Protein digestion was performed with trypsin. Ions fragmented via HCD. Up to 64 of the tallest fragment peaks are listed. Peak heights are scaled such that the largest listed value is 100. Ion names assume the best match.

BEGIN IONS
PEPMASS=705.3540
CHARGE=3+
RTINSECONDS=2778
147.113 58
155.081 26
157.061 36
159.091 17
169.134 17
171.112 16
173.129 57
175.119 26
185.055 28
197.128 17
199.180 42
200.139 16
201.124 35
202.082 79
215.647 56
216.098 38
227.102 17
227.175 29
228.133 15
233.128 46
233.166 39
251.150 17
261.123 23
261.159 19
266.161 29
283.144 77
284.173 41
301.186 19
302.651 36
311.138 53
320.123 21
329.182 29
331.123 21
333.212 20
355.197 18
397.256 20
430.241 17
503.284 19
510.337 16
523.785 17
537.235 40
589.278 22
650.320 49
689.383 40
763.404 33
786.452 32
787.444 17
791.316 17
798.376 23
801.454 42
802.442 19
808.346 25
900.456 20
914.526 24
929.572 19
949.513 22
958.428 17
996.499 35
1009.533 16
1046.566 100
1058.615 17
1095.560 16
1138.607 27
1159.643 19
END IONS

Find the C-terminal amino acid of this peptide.
Lysine (K).

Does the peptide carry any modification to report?
No, none to report.

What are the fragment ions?
147.113,y_1 +K
284.173,y_2 +H
397.256,y_3 +I
510.337,y_4 +I
786.452,y_6 +FE
949.513,y_7 +Y
1046.566,y_8 +P
523.785,y_8²⁺
1159.643,y_9 +L
202.082,b_2 +SN
808.346,b_7
266.161,y_2-H2O
185.055,b_2-NH3
791.316,b_7-NH3
329.182,TNL internal
331.123,DTN internal
503.284,FEII internal
537.235,PYFE internal
650.320,PYFEI internal
763.404,PYFEII internal

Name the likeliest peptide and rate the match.
SNYDTNLFLPYFEIIHK
Certainty: good